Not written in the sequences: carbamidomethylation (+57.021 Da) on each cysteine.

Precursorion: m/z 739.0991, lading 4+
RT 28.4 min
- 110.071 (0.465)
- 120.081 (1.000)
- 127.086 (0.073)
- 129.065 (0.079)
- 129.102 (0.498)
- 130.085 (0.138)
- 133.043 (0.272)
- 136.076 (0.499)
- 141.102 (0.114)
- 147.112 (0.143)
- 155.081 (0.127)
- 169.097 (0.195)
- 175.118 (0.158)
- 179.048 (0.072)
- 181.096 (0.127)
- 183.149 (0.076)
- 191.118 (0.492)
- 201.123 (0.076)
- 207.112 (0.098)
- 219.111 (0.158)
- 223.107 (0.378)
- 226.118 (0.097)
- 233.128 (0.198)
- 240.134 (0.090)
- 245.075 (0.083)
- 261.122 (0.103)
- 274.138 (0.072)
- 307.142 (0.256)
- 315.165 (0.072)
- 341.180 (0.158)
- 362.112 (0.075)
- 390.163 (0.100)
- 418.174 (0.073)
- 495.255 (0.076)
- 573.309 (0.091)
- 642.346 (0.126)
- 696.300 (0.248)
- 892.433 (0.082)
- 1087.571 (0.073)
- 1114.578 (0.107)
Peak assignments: 110.071: immonium H, 120.081: immonium F, 129.102: y1-H2O, 130.085: y1-NH3, 133.043: immonium C(cam), 136.076: immonium Y, 147.112: y1, 191.118: a2, 219.111: b2, 233.128: int(PY-CO), 261.122: int(PY), 307.142: y2, 315.165: int(SNL), 362.112: int(CSN), 390.163: int(PYE), 418.174: y3-H2O, 696.300: y5
Sequence: AFSYCSNLIDHQRIHTGEKPYECK - 0.60
Neutral mass: 2952.367 Da

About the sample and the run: Recorded for this sample: run type: standard. Precursor fragmentation: HCD. Source: synthetic peptides.